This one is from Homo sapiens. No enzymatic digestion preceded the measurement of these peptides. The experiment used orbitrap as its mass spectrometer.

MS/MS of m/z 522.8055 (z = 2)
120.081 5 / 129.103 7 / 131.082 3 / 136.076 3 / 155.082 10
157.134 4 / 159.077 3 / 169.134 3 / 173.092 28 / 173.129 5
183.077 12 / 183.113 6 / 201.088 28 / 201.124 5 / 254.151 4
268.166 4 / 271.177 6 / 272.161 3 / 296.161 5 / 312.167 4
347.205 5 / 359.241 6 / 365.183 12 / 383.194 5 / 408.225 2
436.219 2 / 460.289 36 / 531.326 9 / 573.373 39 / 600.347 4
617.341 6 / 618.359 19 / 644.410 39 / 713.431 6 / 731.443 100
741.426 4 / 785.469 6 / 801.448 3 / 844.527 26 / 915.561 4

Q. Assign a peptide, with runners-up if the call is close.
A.
* EALSALTARL (very high)

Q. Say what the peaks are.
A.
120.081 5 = unknown / 129.103 7 = unknown / 131.082 3 = internal SA-CO / 136.076 3 = unknown / 155.082 10 = unknown
157.134 4 = unknown / 159.077 3 = internal SA / 169.134 3 = unknown / 173.092 28 = a2 / 173.129 5 = internal LS-CO
183.077 12 = b2-H2O / 183.113 6 = internal LS-H2O / 201.088 28 = b2 / 201.124 5 = internal LS / 254.151 4 = internal ALS-H2O
268.166 4 = unknown / 271.177 6 = y2-NH3 / 272.161 3 = internal ALS / 296.161 5 = b3-H2O / 312.167 4 = unknown
347.205 5 = unknown / 359.241 6 = y3 / 365.183 12 = unknown / 383.194 5 = b4-H2O / 408.225 2 = unknown
436.219 2 = unknown / 460.289 36 = y4 / 531.326 9 = unknown / 573.373 39 = y5 / 600.347 4 = unknown
617.341 6 = unknown / 618.359 19 = unknown / 644.410 39 = y6 / 713.431 6 = y7-H2O / 731.443 100 = y7
741.426 4 = unknown / 785.469 6 = unknown / 801.448 3 = unknown / 844.527 26 = y8 / 915.561 4 = y9

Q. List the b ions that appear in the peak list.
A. b2.

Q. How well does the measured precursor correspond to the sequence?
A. The mass error is -1.0 ppm, as the calculated m/z is 522.8060.

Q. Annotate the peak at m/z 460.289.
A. m/z 460.289 corresponds to y4, i.e. the last 4 residues (TARL), charge 1+.